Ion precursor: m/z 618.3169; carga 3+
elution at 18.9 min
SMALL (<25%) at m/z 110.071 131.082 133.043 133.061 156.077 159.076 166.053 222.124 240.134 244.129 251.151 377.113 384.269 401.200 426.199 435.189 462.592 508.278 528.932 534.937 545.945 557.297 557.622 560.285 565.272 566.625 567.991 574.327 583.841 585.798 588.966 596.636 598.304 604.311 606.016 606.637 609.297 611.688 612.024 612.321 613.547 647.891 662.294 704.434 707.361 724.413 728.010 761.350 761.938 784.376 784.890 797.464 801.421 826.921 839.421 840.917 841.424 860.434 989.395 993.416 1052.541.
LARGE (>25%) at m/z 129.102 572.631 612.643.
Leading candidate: ASGDRSARQAELGREIH [likely, 80%]
Observed mass: 1851.929 Da
Peaks accounted for: 110.07 H immonium | 131.08 a2 | 156.08 y1 | 159.08 b2 | 251.15 y2-H2O | 401.20 b8++ | 565.27 b11++ | 612.32 precursor-H2O+++ | 612.64 precursor-NH3+++ | 724.41 y6 | 784.38 b8-NH3 | 839.42 y15-NH3++ | 840.92 b16-NH3++ | 841.42 b16-NH3++ iso1 | 1052.54 y9

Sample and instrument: The sample originates from Homo sapiens. Proteolysis was carried out with chymotrypsin. Tandem mass spectra were obtained on Q Exactive Plus by means of HCD fragmentation.